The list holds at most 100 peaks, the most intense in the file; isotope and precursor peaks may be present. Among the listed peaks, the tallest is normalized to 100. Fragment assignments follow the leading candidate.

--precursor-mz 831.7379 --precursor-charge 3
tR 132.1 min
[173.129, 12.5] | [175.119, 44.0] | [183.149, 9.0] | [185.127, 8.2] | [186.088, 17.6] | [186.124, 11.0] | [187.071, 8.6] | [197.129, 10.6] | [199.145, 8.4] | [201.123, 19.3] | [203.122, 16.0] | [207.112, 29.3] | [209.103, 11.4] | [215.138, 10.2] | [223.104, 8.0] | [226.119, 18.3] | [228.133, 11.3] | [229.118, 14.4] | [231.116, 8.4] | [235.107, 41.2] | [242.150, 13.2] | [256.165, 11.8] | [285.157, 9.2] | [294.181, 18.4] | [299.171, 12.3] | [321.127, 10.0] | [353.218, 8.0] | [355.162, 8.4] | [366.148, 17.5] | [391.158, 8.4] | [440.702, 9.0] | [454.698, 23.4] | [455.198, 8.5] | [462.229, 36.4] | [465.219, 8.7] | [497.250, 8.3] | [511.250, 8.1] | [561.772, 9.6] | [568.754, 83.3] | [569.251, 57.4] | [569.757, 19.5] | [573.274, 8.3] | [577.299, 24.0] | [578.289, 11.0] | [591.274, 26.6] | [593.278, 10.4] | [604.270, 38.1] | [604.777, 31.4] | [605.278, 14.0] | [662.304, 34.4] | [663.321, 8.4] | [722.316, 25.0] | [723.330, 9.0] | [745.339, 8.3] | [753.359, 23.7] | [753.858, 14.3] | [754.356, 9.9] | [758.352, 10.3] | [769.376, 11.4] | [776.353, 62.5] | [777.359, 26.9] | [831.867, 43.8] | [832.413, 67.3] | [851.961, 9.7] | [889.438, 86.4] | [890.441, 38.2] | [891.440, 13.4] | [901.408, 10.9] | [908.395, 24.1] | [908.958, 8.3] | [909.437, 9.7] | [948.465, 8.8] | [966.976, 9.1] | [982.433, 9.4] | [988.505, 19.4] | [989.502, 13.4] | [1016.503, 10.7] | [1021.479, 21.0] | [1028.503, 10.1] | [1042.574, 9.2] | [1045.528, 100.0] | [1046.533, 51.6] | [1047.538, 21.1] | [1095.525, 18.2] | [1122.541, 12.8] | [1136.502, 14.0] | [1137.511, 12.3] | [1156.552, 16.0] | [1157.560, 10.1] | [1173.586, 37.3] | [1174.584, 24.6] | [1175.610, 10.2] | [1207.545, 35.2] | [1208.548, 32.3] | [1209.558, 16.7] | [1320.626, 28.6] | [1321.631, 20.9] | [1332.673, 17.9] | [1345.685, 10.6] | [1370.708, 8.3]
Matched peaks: 1045.528 [y_10], 889.438 [y_8], 568.754 [b_9++], 776.353 [y_7], 569.251 [b_9++ 13C], 1046.533 [y_10 13C], 175.119 [y_1], 890.441 [y_8 13C], 604.270 [b_10++], 1173.586 [y_11], 462.229 [y_4], 1207.545 [b_10], 662.304 [y_6], 1208.548 [b_10 13C], 604.777 [b_10++ 13C], 1320.626 [b_11], 777.359 [y_7 13C], 591.274 [y_5], 722.316 [b_6], 1174.584 [y_11 13C], 908.395 [b_7], 753.359 [b_13++], 454.698 [b_7++], 1047.538 [y_10 13C2], 1021.479 [b_8], 1321.631 [b_11 13C], 569.757 [b_9++ 13C2], 988.505 [y_9], 201.123 [internal LD-CO], 226.119 [b_2], 1095.525 [b_20++], 186.088 [internal QG], 1209.558 [b_10 13C2], 1156.552 [y_11-NH3], 229.118 [internal LD], 753.858 [b_13++ 13C], 1136.502 [b_9], 605.278 [b_10++ 13C2], 891.440 [y_8 13C2], 989.502 [y_9 13C], 242.150 [internal LQ], 1137.511 [b_9 13C], 299.171 [internal LQG], 228.133 [internal LN], 578.289 [y_11-H2O++], 1016.503 [b_18++], 593.278 [b_5], 758.352 [y_7-H2O], 1028.503 [y_10-NH3], 1157.560 [y_11-NH3 13C], 754.356 [b_13++ 13C2], 285.157 [internal QGV], 187.071 [internal DA], 455.198 [b_7++ 13C], 355.162 [b_3], 185.127 [internal AL], 511.250 [b_8++], 223.104 [y_4-NH3++]
Leading candidate: PQETHEWLDALQGVLNAEGTER
Posterior probability: 0.99
Also possible: none
PTMs: none
Molecular formula: C107H165N31O38
Precursor error: -0.5 ppm
Explained intensity: 71%
Cleavages seen: 18 of 21
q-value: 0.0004
Protein: Pyruvate dehydrogenase E1 component (aceE, Q1LP44)
Specificity: one end was not made by the enzyme

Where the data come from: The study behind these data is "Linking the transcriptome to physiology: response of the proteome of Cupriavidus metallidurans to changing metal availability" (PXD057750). Taxonomy: Cupriavidus metallidurans CH34. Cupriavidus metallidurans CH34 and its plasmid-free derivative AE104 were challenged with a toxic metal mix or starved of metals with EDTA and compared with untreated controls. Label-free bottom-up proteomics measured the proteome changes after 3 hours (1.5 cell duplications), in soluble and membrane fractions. Recorded for this sample: medium: Tris-buffered mineral salt medium with sodium gluconate. The enzyme used for digestion was trypsin. Instrument = Orbitrap Exploris 480; fragmentation = HCD.